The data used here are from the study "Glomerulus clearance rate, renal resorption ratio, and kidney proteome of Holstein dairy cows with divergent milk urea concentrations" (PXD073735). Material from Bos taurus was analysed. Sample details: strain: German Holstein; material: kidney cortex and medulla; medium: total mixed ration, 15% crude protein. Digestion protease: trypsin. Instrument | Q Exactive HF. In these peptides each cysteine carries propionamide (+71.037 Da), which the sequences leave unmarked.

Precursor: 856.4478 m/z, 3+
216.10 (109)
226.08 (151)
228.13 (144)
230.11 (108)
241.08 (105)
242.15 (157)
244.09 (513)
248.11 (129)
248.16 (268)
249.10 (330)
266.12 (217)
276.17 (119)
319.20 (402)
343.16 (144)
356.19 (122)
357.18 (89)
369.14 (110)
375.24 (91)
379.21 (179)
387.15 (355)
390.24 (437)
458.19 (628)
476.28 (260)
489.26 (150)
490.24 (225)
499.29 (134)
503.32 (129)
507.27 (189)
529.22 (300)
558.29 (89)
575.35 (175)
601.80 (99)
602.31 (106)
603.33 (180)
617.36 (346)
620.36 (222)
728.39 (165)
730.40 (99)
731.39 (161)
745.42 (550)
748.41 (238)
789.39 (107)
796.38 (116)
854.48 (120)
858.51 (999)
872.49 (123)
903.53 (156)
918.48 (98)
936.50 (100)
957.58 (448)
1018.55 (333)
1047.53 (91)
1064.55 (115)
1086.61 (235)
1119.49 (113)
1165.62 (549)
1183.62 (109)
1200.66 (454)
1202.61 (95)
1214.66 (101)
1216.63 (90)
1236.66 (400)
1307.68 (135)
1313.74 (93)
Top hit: unknown
Neutral mass: 2566.322 Da